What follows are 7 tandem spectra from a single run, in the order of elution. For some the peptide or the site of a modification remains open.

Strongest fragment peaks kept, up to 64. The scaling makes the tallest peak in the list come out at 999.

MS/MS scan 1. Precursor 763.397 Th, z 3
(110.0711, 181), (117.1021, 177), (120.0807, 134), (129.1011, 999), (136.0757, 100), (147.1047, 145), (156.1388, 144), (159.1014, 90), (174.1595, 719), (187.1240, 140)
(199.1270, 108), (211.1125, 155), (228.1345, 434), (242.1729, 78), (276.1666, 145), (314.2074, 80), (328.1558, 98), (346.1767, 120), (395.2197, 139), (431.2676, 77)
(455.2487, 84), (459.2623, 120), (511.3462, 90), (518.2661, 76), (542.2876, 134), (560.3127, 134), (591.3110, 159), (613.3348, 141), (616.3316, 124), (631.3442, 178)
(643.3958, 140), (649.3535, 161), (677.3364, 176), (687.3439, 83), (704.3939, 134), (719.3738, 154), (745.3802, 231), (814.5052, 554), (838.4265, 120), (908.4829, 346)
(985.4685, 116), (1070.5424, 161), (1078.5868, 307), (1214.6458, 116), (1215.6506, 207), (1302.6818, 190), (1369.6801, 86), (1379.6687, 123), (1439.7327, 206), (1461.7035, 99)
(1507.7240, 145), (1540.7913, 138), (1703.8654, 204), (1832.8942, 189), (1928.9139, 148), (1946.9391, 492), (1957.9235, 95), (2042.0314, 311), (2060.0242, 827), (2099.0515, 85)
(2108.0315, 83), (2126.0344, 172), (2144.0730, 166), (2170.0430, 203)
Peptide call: VQLNEYTHSHGIGFISVETR as its M+1 isotope
Match confidence: probable
Competing matches: none
Modifications: none
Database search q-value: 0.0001
What each peak is:
(110.0711, 181) (immonium H), (117.1021, 177) (n/a), (120.0807, 134) (immonium F), (129.1011, 999) (n/a), (136.0757, 100) (immonium Y), (147.1047, 145) (n/a), (156.1388, 144) (n/a), (159.1014, 90) (n/a), (174.1595, 719) (n/a), (187.1240, 140) (n/a)
(199.1270, 108) (n/a), (211.1125, 155) (n/a), (228.1345, 434) (b2), (242.1729, 78) (n/a), (276.1666, 145) (y2), (314.2074, 80) (n/a), (328.1558, 98) (n/a), (346.1767, 120) (n/a), (395.2197, 139) (n/a), (431.2676, 77) (internal IGFI)
(455.2487, 84) (n/a), (459.2623, 120) (n/a), (511.3462, 90) (n/a), (518.2661, 76) (n/a), (542.2876, 134) (n/a), (560.3127, 134) (n/a), (591.3110, 159) (y5), (613.3348, 141) (n/a), (616.3316, 124) (n/a), (631.3442, 178) (n/a)
(643.3958, 140) (n/a), (649.3535, 161) (n/a), (677.3364, 176) (n/a), (687.3439, 83) (y18+++), (704.3939, 134) (y6), (719.3738, 154) (n/a), (745.3802, 231) (n/a), (814.5052, 554) (n/a), (838.4265, 120) (n/a), (908.4829, 346) (y8)
(985.4685, 116) (b8), (1070.5424, 161) (n/a), (1078.5868, 307) (y10), (1214.6458, 116) (n/a), (1215.6506, 207) (y11), (1302.6818, 190) (y12), (1369.6801, 86) (n/a), (1379.6687, 123) (b12), (1439.7327, 206) (y13), (1461.7035, 99) (n/a)
(1507.7240, 145) (n/a), (1540.7913, 138) (y14), (1703.8654, 204) (y15), (1832.8942, 189) (y16), (1928.9139, 148) (y17-H2O), (1946.9391, 492) (y17), (1957.9235, 95) (n/a), (2042.0314, 311) (n/a), (2060.0242, 827) (y18), (2099.0515, 85) (n/a)
(2108.0315, 83) (n/a), (2126.0344, 172) (n/a), (2144.0730, 166) (n/a), (2170.0430, 203) (n/a)

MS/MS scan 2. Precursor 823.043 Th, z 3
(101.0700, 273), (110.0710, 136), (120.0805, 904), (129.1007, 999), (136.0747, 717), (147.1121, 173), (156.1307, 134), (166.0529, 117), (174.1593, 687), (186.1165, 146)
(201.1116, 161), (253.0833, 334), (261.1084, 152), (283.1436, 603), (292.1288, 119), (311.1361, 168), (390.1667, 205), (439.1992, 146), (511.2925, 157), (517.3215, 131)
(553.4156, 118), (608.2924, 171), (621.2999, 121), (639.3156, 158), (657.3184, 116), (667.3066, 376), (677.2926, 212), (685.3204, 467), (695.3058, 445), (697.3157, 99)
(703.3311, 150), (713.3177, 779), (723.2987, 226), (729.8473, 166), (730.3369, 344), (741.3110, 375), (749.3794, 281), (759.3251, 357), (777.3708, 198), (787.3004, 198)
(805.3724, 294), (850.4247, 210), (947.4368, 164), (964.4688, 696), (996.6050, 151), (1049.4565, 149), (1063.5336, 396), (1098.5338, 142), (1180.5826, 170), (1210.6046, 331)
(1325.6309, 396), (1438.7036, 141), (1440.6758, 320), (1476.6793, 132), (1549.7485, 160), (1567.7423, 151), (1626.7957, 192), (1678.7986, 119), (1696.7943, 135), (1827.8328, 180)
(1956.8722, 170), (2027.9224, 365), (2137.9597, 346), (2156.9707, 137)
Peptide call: FYQAEMEELDFVNTTEESRK as its M+1 isotope
Match confidence: secure
Competing matches: none
Modifications: none
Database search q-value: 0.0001
What each peak is:
(101.0700, 273) (immonium Q), (110.0710, 136) (n/a), (120.0805, 904) (immonium F), (129.1007, 999) (y1-H2O), (136.0747, 717) (immonium Y), (147.1121, 173) (y1), (156.1307, 134) (n/a), (166.0529, 117) (n/a), (174.1593, 687) (n/a), (186.1165, 146) (n/a)
(201.1116, 161) (n/a), (253.0833, 334) (n/a), (261.1084, 152) (n/a), (283.1436, 603) (a2), (292.1288, 119) (n/a), (311.1361, 168) (b2), (390.1667, 205) (n/a), (439.1992, 146) (b3), (511.2925, 157) (n/a), (517.3215, 131) (n/a)
(553.4156, 118) (n/a), (608.2924, 171) (n/a), (621.2999, 121) (n/a), (639.3156, 158) (n/a), (657.3184, 116) (n/a), (667.3066, 376) (n/a), (677.2926, 212) (n/a), (685.3204, 467) (n/a), (695.3058, 445) (n/a), (697.3157, 99) (n/a)
(703.3311, 150) (n/a), (713.3177, 779) (n/a), (723.2987, 226) (n/a), (729.8473, 166) (n/a), (730.3369, 344) (n/a), (741.3110, 375) (n/a), (749.3794, 281) (y6), (759.3251, 357) (n/a), (777.3708, 198) (n/a), (787.3004, 198) (n/a)
(805.3724, 294) (n/a), (850.4247, 210) (y7), (947.4368, 164) (y8-NH3), (964.4688, 696) (y8), (996.6050, 151) (n/a), (1049.4565, 149) (n/a), (1063.5336, 396) (y9), (1098.5338, 142) (n/a), (1180.5826, 170) (n/a), (1210.6046, 331) (y10)
(1325.6309, 396) (y11), (1438.7036, 141) (y12), (1440.6758, 320) (n/a), (1476.6793, 132) (n/a), (1549.7485, 160) (y13-H2O), (1567.7423, 151) (y13), (1626.7957, 192) (n/a), (1678.7986, 119) (y14-H2O), (1696.7943, 135) (y14), (1827.8328, 180) (y15)
(1956.8722, 170) (y16), (2027.9224, 365) (y17), (2137.9597, 346) (y18-H2O), (2156.9707, 137) (n/a)

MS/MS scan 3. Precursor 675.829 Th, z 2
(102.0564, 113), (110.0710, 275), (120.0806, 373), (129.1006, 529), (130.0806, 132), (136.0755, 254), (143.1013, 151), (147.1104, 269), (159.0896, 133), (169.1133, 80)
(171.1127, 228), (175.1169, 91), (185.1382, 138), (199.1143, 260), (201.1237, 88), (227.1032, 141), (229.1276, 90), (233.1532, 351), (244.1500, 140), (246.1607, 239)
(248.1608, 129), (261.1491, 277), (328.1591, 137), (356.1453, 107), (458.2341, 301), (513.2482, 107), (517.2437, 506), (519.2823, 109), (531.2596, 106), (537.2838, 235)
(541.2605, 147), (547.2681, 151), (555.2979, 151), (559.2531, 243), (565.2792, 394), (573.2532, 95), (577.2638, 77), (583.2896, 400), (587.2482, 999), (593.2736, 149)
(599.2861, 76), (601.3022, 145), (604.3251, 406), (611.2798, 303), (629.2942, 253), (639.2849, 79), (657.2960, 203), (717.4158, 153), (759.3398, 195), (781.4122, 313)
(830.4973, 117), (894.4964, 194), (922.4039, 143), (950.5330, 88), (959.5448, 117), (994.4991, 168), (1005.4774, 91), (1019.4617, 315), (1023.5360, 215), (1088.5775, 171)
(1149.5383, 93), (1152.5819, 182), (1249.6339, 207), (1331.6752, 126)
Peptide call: LFAPYWDPDAR
Match confidence: probable
Competing matches: none
Modifications: none
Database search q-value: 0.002
What each peak is:
(102.0564, 113) (n/a), (110.0710, 275) (n/a), (120.0806, 373) (immonium F), (129.1006, 529) (n/a), (130.0806, 132) (n/a), (136.0755, 254) (immonium Y), (143.1013, 151) (n/a), (147.1104, 269) (n/a), (159.0896, 133) (immonium W), (169.1133, 80) (n/a)
(171.1127, 228) (n/a), (175.1169, 91) (y1), (185.1382, 138) (n/a), (199.1143, 260) (n/a), (201.1237, 88) (n/a), (227.1032, 141) (n/a), (229.1276, 90) (y2-NH3), (233.1532, 351) (n/a), (244.1500, 140) (n/a), (246.1607, 239) (y2)
(248.1608, 129) (n/a), (261.1491, 277) (n/a), (328.1591, 137) (n/a), (356.1453, 107) (n/a), (458.2341, 301) (y4), (513.2482, 107) (n/a), (517.2437, 506) (n/a), (519.2823, 109) (n/a), (531.2596, 106) (n/a), (537.2838, 235) (n/a)
(541.2605, 147) (n/a), (547.2681, 151) (n/a), (555.2979, 151) (n/a), (559.2531, 243) (n/a), (565.2792, 394) (n/a), (573.2532, 95) (y5), (577.2638, 77) (n/a), (583.2896, 400) (n/a), (587.2482, 999) (n/a), (593.2736, 149) (n/a)
(599.2861, 76) (n/a), (601.3022, 145) (n/a), (604.3251, 406) (n/a), (611.2798, 303) (n/a), (629.2942, 253) (n/a), (639.2849, 79) (n/a), (657.2960, 203) (n/a), (717.4158, 153) (n/a), (759.3398, 195) (y6), (781.4122, 313) (n/a)
(830.4973, 117) (n/a), (894.4964, 194) (n/a), (922.4039, 143) (y7), (950.5330, 88) (n/a), (959.5448, 117) (n/a), (994.4991, 168) (n/a), (1005.4774, 91) (n/a), (1019.4617, 315) (y8), (1023.5360, 215) (n/a), (1088.5775, 171) (n/a)
(1149.5383, 93) (n/a), (1152.5819, 182) (n/a), (1249.6339, 207) (n/a), (1331.6752, 126) (n/a)

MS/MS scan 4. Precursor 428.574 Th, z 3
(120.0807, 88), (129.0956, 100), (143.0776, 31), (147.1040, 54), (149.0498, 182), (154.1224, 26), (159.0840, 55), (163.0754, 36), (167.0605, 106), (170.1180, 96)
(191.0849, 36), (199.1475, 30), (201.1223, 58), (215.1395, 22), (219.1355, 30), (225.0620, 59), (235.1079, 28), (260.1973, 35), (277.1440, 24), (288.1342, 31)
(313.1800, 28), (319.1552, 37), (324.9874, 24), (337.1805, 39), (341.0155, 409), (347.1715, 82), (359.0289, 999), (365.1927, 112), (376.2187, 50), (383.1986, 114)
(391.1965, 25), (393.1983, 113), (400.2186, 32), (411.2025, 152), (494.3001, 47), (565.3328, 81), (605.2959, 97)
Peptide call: KDFVDIASFIK as its M+1 isotope
Match confidence: favoured
Competing matches: none
What each peak is:
(120.0807, 88) (immonium F), (129.0956, 100) (n/a), (143.0776, 31) (n/a), (147.1040, 54) (n/a), (149.0498, 182) (n/a), (154.1224, 26) (n/a), (159.0840, 55) (n/a), (163.0754, 36) (n/a), (167.0605, 106) (n/a), (170.1180, 96) (n/a)
(191.0849, 36) (n/a), (199.1475, 30) (n/a), (201.1223, 58) (n/a), (215.1395, 22) (n/a), (219.1355, 30) (n/a), (225.0620, 59) (n/a), (235.1079, 28) (n/a), (260.1973, 35) (y2), (277.1440, 24) (n/a), (288.1342, 31) (n/a)
(313.1800, 28) (n/a), (319.1552, 37) (n/a), (324.9874, 24) (n/a), (337.1805, 39) (n/a), (341.0155, 409) (n/a), (347.1715, 82) (n/a), (359.0289, 999) (n/a), (365.1927, 112) (n/a), (376.2187, 50) (n/a), (383.1986, 114) (n/a)
(391.1965, 25) (b3), (393.1983, 113) (n/a), (400.2186, 32) (n/a), (411.2025, 152) (n/a), (494.3001, 47) (y4), (565.3328, 81) (y5), (605.2959, 97) (b5)

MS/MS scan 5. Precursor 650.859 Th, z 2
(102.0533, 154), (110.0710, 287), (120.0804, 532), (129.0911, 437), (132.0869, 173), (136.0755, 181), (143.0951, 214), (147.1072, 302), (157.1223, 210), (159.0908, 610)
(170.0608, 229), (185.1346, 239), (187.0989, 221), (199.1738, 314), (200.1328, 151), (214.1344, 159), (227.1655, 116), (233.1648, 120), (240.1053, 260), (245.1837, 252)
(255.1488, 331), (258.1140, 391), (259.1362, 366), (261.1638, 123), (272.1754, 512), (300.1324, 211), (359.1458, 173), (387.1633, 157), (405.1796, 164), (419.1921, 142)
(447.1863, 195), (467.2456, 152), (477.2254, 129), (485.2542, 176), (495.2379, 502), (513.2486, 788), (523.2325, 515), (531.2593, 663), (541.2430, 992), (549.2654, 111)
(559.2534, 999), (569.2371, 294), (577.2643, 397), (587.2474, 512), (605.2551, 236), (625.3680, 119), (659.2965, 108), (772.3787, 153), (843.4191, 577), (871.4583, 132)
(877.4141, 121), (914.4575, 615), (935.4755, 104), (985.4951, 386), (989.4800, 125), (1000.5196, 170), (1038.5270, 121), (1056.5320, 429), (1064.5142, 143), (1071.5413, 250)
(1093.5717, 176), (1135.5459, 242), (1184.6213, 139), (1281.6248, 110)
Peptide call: DKDTQALAAAALL
Match confidence: probable
Competing matches: none
Modifications: none
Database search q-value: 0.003
What each peak is:
(102.0533, 154) (n/a), (110.0710, 287) (n/a), (120.0804, 532) (n/a), (129.0911, 437) (n/a), (132.0869, 173) (n/a), (136.0755, 181) (n/a), (143.0951, 214) (n/a), (147.1072, 302) (n/a), (157.1223, 210) (n/a), (159.0908, 610) (n/a)
(170.0608, 229) (n/a), (185.1346, 239) (n/a), (187.0989, 221) (n/a), (199.1738, 314) (n/a), (200.1328, 151) (n/a), (214.1344, 159) (n/a), (227.1655, 116) (n/a), (233.1648, 120) (n/a), (240.1053, 260) (n/a), (245.1837, 252) (y2)
(255.1488, 331) (n/a), (258.1140, 391) (n/a), (259.1362, 366) (n/a), (261.1638, 123) (n/a), (272.1754, 512) (n/a), (300.1324, 211) (n/a), (359.1458, 173) (n/a), (387.1633, 157) (n/a), (405.1796, 164) (n/a), (419.1921, 142) (n/a)
(447.1863, 195) (n/a), (467.2456, 152) (n/a), (477.2254, 129) (n/a), (485.2542, 176) (n/a), (495.2379, 502) (n/a), (513.2486, 788) (n/a), (523.2325, 515) (n/a), (531.2593, 663) (n/a), (541.2430, 992) (n/a), (549.2654, 111) (n/a)
(559.2534, 999) (n/a), (569.2371, 294) (n/a), (577.2643, 397) (n/a), (587.2474, 512) (n/a), (605.2551, 236) (n/a), (625.3680, 119) (n/a), (659.2965, 108) (b6), (772.3787, 153) (b7), (843.4191, 577) (b8), (871.4583, 132) (n/a)
(877.4141, 121) (n/a), (914.4575, 615) (b9), (935.4755, 104) (n/a), (985.4951, 386) (b10), (989.4800, 125) (n/a), (1000.5196, 170) (n/a), (1038.5270, 121) (b11-H2O), (1056.5320, 429) (b11), (1064.5142, 143) (n/a), (1071.5413, 250) (n/a)
(1093.5717, 176) (n/a), (1135.5459, 242) (n/a), (1184.6213, 139) (n/a), (1281.6248, 110) (n/a)

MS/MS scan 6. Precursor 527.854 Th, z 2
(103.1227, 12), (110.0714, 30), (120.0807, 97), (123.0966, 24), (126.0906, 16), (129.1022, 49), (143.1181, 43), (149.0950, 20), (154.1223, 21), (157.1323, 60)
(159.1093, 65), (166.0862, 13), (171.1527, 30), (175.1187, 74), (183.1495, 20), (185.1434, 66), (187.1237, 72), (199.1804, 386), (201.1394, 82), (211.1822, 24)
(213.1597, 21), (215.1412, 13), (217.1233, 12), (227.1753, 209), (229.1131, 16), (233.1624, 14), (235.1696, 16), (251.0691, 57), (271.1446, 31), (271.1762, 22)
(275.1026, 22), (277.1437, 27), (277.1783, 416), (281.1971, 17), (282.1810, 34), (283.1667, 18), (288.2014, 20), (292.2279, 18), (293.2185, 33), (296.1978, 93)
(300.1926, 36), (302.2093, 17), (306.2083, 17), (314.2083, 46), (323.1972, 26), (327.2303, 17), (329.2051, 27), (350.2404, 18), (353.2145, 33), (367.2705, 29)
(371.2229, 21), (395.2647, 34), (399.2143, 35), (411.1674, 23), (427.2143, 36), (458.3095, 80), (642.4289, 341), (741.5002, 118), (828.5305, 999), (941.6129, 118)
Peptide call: ILSVLAAVIR
Match confidence: secure
Competing matches: none
Modifications: none
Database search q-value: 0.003
What each peak is:
(103.1227, 12) (n/a), (110.0714, 30) (n/a), (120.0807, 97) (n/a), (123.0966, 24) (n/a), (126.0906, 16) (n/a), (129.1022, 49) (n/a), (143.1181, 43) (n/a), (149.0950, 20) (n/a), (154.1223, 21) (n/a), (157.1323, 60) (n/a)
(159.1093, 65) (n/a), (166.0862, 13) (n/a), (171.1527, 30) (n/a), (175.1187, 74) (y1), (183.1495, 20) (n/a), (185.1434, 66) (n/a), (187.1237, 72) (n/a), (199.1804, 386) (a2), (201.1394, 82) (n/a), (211.1822, 24) (n/a)
(213.1597, 21) (internal VL), (215.1412, 13) (n/a), (217.1233, 12) (n/a), (227.1753, 209) (b2), (229.1131, 16) (n/a), (233.1624, 14) (n/a), (235.1696, 16) (n/a), (251.0691, 57) (n/a), (271.1446, 31) (n/a), (271.1762, 22) (y2-NH3)
(275.1026, 22) (n/a), (277.1437, 27) (n/a), (277.1783, 416) (n/a), (281.1971, 17) (n/a), (282.1810, 34) (internal LSV-H2O), (283.1667, 18) (n/a), (288.2014, 20) (y2), (292.2279, 18) (n/a), (293.2185, 33) (n/a), (296.1978, 93) (b3-H2O)
(300.1926, 36) (internal LSV), (302.2093, 17) (n/a), (306.2083, 17) (n/a), (314.2083, 46) (b3), (323.1972, 26) (n/a), (327.2303, 17) (n/a), (329.2051, 27) (n/a), (350.2404, 18) (n/a), (353.2145, 33) (n/a), (367.2705, 29) (n/a)
(371.2229, 21) (n/a), (395.2647, 34) (b4-H2O), (399.2143, 35) (n/a), (411.1674, 23) (n/a), (427.2143, 36) (n/a), (458.3095, 80) (y4), (642.4289, 341) (y6), (741.5002, 118) (y7), (828.5305, 999) (y8), (941.6129, 118) (y9)

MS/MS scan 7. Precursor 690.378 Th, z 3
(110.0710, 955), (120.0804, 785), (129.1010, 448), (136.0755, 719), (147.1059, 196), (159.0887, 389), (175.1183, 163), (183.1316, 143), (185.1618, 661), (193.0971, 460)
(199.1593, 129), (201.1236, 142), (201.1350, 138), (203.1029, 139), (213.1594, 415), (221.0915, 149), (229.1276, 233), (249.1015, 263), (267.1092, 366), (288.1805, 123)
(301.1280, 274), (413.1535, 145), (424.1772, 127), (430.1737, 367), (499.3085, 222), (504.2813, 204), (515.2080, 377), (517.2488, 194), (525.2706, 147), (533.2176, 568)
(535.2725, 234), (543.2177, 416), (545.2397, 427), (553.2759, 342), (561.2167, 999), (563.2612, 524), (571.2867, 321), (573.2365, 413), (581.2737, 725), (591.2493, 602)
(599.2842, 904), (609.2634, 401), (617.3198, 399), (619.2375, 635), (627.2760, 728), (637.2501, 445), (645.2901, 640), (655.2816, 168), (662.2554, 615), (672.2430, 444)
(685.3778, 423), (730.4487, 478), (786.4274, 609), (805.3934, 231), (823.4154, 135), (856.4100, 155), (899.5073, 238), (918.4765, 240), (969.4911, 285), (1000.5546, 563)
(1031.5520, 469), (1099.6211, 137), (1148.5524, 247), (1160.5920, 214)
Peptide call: GSIDQVQQLVTITWVQPR as its M+1 isotope
Match confidence: probable
Competing matches: none
Modifications: none
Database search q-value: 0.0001
What each peak is:
(110.0710, 955) (n/a), (120.0804, 785) (n/a), (129.1010, 448) (n/a), (136.0755, 719) (n/a), (147.1059, 196) (n/a), (159.0887, 389) (immonium W), (175.1183, 163) (y1), (183.1316, 143) (n/a), (185.1618, 661) (n/a), (193.0971, 460) (n/a)
(199.1593, 129) (n/a), (201.1236, 142) (n/a), (201.1350, 138) (n/a), (203.1029, 139) (n/a), (213.1594, 415) (n/a), (221.0915, 149) (n/a), (229.1276, 233) (n/a), (249.1015, 263) (n/a), (267.1092, 366) (n/a), (288.1805, 123) (n/a)
(301.1280, 274) (n/a), (413.1535, 145) (n/a), (424.1772, 127) (n/a), (430.1737, 367) (n/a), (499.3085, 222) (n/a), (504.2813, 204) (n/a), (515.2080, 377) (n/a), (517.2488, 194) (n/a), (525.2706, 147) (n/a), (533.2176, 568) (n/a)
(535.2725, 234) (n/a), (543.2177, 416) (n/a), (545.2397, 427) (n/a), (553.2759, 342) (n/a), (561.2167, 999) (n/a), (563.2612, 524) (n/a), (571.2867, 321) (n/a), (573.2365, 413) (n/a), (581.2737, 725) (n/a), (591.2493, 602) (n/a)
(599.2842, 904) (n/a), (609.2634, 401) (n/a), (617.3198, 399) (n/a), (619.2375, 635) (n/a), (627.2760, 728) (n/a), (637.2501, 445) (n/a), (645.2901, 640) (n/a), (655.2816, 168) (n/a), (662.2554, 615) (n/a), (672.2430, 444) (n/a)
(685.3778, 423) (y5), (730.4487, 478) (n/a), (786.4274, 609) (y6), (805.3934, 231) (n/a), (823.4154, 135) (n/a), (856.4100, 155) (b8), (899.5073, 238) (y7), (918.4765, 240) (n/a), (969.4911, 285) (b9), (1000.5546, 563) (y8)
(1031.5520, 469) (n/a), (1099.6211, 137) (y9), (1148.5524, 247) (n/a), (1160.5920, 214) (n/a)

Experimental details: Proteins were subjected to digestion with trypsin.